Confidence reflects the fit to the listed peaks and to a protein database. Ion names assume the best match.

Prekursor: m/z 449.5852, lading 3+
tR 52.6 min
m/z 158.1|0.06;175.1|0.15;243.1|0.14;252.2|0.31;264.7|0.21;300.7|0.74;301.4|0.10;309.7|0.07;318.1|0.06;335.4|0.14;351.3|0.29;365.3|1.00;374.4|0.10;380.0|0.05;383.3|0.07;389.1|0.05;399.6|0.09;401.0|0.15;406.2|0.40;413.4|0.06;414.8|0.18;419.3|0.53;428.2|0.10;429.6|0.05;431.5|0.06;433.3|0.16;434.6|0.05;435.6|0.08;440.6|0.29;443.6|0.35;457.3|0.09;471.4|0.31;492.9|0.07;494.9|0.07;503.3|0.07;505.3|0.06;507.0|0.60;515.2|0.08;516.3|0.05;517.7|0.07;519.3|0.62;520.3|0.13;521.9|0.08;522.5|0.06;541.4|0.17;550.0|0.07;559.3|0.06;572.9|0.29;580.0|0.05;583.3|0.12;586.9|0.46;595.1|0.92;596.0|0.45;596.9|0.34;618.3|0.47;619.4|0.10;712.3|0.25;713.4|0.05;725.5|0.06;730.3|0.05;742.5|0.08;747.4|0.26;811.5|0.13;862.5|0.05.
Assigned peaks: {"y1+ +R": 175.1, "y3+ +AC[Carbamidomethyl]": 406.2, "y4+ +L": 519.3, "y5+ +V": 618.3, "y5++": 309.7, "y6+ +E": 747.4, "y6++": 374.4, "y7+ +D": 862.5, "b2++ +[TMT6plex]-VR": 243.1, "b3++ +D": 300.7, "b4++ +E": 365.3, "b5++ +V": 414.8, "b6++ +L": 471.4, "b7++ +A": 507.0, "b8++ +C[Carbamidomethyl]": 586.9, "y1-NH3+": 158.1, "y2-NH3+": 318.1, "y3-NH3+": 389.1, "b3-NH3+": 583.3, "b5-NH3+": 811.5, "a2+": 457.3, "prec-H2O+++": 443.6, "y4+ isotope": 520.3, "y5+ isotope": 619.4}
Peptide call: [TMT6plex]-VRDEVLAC[Carbamidomethyl]R [confident, 99%]
Modified residues: a TMT 6/10/11-plex tag on the N-terminus and carbamidomethylation on C8
Backbone bonds with an ion: 7 of 8
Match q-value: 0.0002
From protein: Plant auxin-responsive GH3 (PAPYR_1799, A0ABQ8UTE5)
Position in protein: 543-551
Organism: Paratrimastix pyriformis
Observed mass: 1345.734 Da
Residues whose order the peaks leave open: V1-R2

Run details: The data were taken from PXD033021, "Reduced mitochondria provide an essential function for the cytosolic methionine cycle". Sample: Paratrimastix pyriformis. Proteins were proteolysed with trypsin. Spectra were recorded on Orbitrap Fusion using CID fragmentation. Fragments were measured at unit resolution, so match them within 0.5 m/z.